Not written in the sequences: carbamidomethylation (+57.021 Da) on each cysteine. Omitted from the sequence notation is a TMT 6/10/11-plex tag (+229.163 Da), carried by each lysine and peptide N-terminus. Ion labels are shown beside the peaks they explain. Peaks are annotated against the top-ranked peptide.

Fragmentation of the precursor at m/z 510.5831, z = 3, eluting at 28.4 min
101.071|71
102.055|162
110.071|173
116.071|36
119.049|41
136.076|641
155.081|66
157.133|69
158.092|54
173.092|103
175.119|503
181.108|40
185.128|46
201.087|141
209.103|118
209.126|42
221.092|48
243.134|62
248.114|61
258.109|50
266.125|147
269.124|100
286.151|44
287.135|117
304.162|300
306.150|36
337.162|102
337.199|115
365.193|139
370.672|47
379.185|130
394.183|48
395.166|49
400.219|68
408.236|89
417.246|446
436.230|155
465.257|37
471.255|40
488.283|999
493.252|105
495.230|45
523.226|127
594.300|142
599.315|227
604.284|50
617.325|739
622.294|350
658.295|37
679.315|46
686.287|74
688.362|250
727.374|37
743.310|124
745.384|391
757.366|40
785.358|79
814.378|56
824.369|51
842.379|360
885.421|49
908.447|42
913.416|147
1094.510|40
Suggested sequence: no confident match
Observed mass: 1528.727 Da

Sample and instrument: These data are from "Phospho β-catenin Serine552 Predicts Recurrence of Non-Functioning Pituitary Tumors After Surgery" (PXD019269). The sample originates from Homo sapiens. The sample: material: pituitary tumour tissue; clinical group: non-functioning pituitary tumour; extract: TiO2 phosphopeptide enrichment; tmt channels: non-invasive/non-recurrent (126), invasive (127, 129), recurrent (130); fraction: bRPLC fraction 7. The proteins were cleaved with trypsin. Run on LTQ Orbitrap, fragmented with HCD.